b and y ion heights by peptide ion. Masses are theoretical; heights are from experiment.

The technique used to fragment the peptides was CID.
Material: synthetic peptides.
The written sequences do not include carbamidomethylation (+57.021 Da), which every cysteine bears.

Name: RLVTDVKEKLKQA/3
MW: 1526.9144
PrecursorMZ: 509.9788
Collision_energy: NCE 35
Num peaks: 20
218.114 2 y2
346.208 1 y3
358.719 1 y6++
369.261 1 b3
422.766 8 y7++
459.293 3 y4
470.309 3 b4
471.274 5 b8++
472.300 100 y8++
535.322 2 b9++
585.336 63 b5
587.388 7 y5
591.864 6 b10++
655.911 10 b11++
684.404 9 b6
686.414 1 y12++
716.430 9 y6
719.941 4 b12++
812.499 2 b7
844.525 1 y7

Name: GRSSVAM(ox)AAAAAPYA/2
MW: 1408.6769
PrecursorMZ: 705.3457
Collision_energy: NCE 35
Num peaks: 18
253.118 3 y2
350.171 47 y3
421.208 13 y4
459.727 2 b10++
492.245 3 y5
495.245 4 b11++
530.764 9 b12++
558.299 4 b6
563.282 2 y6
579.290 6 b13++
634.320 3 y7
660.822 9 b14++
776.372 3 b8
847.409 4 b9
852.392 2 y9
918.446 11 b10
989.483 25 b11
1060.520 100 b12

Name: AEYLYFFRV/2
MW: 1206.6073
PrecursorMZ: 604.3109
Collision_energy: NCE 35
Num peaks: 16
201.087 7 b2
274.187 7 y2
364.150 27 b3
421.256 18 y3
477.234 24 b4
504.271 16 y7++
545.771 100 b8++
568.324 47 y4
568.792 2 y8++
640.298 23 b5
731.388 72 y5
787.366 12 b6
844.472 18 y6
934.435 8 b7
1007.535 24 y7
1090.536 7 b8

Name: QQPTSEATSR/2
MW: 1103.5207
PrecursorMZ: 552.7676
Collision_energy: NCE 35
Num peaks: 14
175.119 1 y1
257.124 8 b2
262.151 5 y2
363.199 5 y3
424.709 100 y8++
434.236 11 y4
455.225 1 b4
488.738 6 y9++
542.257 1 b5
563.278 12 y5
650.310 9 y6
751.358 2 y7
848.411 40 y8
930.416 1 b9